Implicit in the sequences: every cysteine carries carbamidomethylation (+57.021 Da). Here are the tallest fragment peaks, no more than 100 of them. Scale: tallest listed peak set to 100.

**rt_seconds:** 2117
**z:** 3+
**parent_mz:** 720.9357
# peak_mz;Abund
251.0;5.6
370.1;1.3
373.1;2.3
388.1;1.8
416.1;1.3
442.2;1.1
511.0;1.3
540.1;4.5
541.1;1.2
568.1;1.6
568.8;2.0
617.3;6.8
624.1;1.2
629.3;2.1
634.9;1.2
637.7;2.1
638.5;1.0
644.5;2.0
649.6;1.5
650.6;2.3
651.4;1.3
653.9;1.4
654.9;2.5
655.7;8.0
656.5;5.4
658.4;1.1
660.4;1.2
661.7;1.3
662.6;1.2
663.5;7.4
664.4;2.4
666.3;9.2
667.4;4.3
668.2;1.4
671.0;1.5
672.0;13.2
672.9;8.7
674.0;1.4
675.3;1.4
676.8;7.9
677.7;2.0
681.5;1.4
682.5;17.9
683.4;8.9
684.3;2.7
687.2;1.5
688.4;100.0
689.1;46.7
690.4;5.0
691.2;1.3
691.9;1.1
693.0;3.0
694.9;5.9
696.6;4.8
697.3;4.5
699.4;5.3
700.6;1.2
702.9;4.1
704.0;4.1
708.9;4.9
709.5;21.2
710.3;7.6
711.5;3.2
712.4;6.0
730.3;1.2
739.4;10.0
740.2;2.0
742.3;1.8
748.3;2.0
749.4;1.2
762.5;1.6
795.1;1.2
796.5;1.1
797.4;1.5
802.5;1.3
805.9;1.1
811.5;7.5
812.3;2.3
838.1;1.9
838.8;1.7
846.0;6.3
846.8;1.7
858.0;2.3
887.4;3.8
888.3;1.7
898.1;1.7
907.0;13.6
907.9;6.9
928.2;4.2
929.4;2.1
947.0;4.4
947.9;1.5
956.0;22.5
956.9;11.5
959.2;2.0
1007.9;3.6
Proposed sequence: LHHYDERS(ph)DGESDS(ph)PEK [confident]
Elemental formula: C82H123N25O40P2; Calculated mass: 2159.7834 Da; Error: +0.8 ppm; Share of listed intensity explained: 42%; Protein match: Amyloid-beta A4 precursor protein-binding family A member 1 (Apba1, B2RUJ5); Position in protein: 239-255; Observed mass: 2159.785 Da
Annotation:
precursor-H3PO4^3 688.4
y(15)^2 956.0
y(15)-H3PO4^2 907.0
y(12)-H2O^2 739.4
b(5) 666.3
b(13)^2 811.5
b(9)^2 617.3
b(14)-H3PO4^2 846.0
b(2) 251.0
y(12)-H3PO4^2 699.4
y(4) 540.1
b(5) iso1 667.4
y(8) 928.2
y(14)^2 887.4
b(16)^2 1007.9
y(3) 373.1
y(8) iso1 929.4
y(12)^2 748.3
b(16)-H3PO4^2 959.2
y(4) iso1 541.1

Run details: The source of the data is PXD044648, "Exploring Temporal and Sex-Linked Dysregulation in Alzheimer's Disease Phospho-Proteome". Biological source: Mus musculus. Conditions of this sample: material: hippocampus; time: 9 months of age; extract: TiO2-enriched phosphopeptides. The proteins underwent trypsin digestion. The spectra come from LTQ Orbitrap Elite, and fragmentation was by CID. Fragment masses are of low resolution, good to about 0.5 m/z.